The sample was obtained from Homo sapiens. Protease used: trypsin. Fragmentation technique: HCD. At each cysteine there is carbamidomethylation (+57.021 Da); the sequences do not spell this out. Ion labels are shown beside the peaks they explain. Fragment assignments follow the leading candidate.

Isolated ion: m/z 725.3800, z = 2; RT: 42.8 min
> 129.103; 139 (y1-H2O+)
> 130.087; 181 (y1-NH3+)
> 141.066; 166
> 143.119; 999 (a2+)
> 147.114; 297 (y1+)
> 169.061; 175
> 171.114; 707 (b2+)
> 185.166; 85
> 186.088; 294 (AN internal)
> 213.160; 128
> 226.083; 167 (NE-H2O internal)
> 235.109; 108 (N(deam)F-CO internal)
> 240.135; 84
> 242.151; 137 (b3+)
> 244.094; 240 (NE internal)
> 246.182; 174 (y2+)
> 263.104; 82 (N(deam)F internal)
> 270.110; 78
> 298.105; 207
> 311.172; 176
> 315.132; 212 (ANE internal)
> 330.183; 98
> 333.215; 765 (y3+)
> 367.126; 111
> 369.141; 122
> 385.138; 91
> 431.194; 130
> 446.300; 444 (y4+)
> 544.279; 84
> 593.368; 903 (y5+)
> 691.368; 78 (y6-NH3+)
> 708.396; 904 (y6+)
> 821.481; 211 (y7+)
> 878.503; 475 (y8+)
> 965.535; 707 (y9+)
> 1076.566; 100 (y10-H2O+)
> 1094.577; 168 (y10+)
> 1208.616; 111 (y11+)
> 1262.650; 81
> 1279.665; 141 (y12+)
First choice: AVANESGLN(deam)FISVK, 90%
Calculated monoisotopic mass: 1448.7511 Da; Mass error: -3.9 ppm; Explained intensity: 83%; Source protein: Nuclear valosin-containing protein-like (NVL, O15381); Protein positions: 634-647; Taxon: Homo sapiens